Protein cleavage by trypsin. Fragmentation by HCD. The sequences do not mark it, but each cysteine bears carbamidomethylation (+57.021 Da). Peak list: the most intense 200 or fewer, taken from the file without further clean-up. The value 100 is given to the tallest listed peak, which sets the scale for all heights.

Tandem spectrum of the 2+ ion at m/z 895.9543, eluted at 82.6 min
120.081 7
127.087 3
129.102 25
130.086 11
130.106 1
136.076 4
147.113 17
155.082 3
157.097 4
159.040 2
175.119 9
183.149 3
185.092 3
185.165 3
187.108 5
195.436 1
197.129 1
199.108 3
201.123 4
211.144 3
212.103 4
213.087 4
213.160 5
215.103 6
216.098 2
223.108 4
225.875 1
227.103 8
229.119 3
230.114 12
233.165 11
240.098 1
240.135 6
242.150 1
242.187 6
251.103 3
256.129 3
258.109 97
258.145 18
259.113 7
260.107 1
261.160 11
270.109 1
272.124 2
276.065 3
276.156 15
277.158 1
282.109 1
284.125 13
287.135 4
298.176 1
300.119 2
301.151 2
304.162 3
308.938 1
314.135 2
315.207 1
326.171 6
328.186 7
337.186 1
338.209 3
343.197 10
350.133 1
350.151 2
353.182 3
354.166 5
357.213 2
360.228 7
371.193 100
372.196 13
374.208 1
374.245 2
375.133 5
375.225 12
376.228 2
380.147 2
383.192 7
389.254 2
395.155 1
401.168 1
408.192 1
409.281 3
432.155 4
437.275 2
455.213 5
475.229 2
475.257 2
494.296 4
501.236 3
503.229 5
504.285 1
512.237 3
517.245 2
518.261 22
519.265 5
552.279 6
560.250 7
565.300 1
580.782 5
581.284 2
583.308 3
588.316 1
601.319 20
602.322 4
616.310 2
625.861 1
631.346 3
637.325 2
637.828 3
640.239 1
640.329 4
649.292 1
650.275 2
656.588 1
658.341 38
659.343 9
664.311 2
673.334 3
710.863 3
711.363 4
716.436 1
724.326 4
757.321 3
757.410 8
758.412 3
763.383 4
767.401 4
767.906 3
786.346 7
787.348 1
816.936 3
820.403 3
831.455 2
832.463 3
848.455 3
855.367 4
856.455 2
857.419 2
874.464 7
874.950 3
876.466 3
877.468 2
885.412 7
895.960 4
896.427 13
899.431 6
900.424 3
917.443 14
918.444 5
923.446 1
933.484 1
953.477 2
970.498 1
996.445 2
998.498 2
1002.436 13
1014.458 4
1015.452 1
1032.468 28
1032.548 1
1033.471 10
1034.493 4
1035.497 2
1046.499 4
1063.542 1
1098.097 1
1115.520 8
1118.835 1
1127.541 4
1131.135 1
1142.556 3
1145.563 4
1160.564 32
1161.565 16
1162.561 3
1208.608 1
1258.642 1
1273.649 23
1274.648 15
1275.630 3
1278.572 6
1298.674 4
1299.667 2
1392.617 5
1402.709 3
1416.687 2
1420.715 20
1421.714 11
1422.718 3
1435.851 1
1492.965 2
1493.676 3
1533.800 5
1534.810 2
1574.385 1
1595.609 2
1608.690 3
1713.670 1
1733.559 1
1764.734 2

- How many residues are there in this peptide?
  15 amino acid residues.

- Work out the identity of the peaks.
  y_1 (147.113), y_2 (276.156), y_3 (375.225), y_5 (601.319), y_6 (658.341), y_7 (757.410), y_8 (917.443), y_9 (1032.468), y_10 (1160.564), y_10 2+ (580.782), y_11 (1273.649), y_11 2+ (637.325), y_12 (1420.715), y_12 2+ (710.863), y_13 (1533.800), y_13 2+ (767.401), y_14 2+ (816.936), b_1 (159.040), b_2 (258.109), b_3 (371.193), b_4 (518.261), b_5 (631.346), b_7 (874.464), b_8 (1034.493), b_12 (1416.687), y_1-H2O (129.102), y_1-NH3 (130.086), y_2-H2O (258.145), y_3-H2O (357.213), y_5-H2O (583.308), y_6-H2O (640.329), y_8-H2O (899.431), y_9-H2O (1014.458), y_10-H2O (1142.556), y_12-H2O (1402.709), b_2-H2O (240.098), b_3-H2O (353.182), b_7-H2O (856.455), a_2 (230.114), a_3 (343.197), precursor 2+ (895.960), internal GP-CO (127.087), internal GP (155.082), internal VG (157.097), internal VL-CO (185.165), internal PE-CO (199.108), internal EV-CO (201.123), internal VL (213.160), internal PE (227.103), internal EV (229.119), internal LF-CO (233.165), internal LK (242.187), internal CV (260.107), internal LF (261.160), internal DC (276.065), internal GPE (284.125), internal PEV (326.171), internal VLF (360.228), internal LFL (374.245), internal DCV (375.133), internal VGPE (383.192), internal FLK (389.254), internal DCVG (432.155), internal PEVE (455.213), internal KDCV (503.229), internal FLKD (504.285), internal LKDC (517.245), F immonium (120.081), y_1-H2O iso1 (130.106), b_2 iso1 (259.113), y_2 iso1 (277.158), b_3 iso1 (372.196), y_3 iso1 (376.228), b_4 iso1 (519.265), y_10 2+ iso1 (581.284), y_5 iso1 (602.322), y_11 2+ iso1 (637.828), y_6 iso1 (659.343), y_12 2+ iso1 (711.363), y_7 iso1 (758.412), y_13 2+ iso1 (767.906), y_8 iso1 (918.444), y_9 iso1 (1033.471), b_8 iso1 (1035.497), y_10 iso1 (1161.565), y_10 iso2 (1162.561), y_11 iso1 (1274.648), y_12 iso1 (1421.714), y_12 iso2 (1422.718), y_13 iso1 (1534.810)

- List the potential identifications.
  * (+43.01)-DVLFLKDCVGPEVEK (prob. 0.99)

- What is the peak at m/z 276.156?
  It is y_2 at m/z 276.156: the last 2 residues (EK), charge 1+.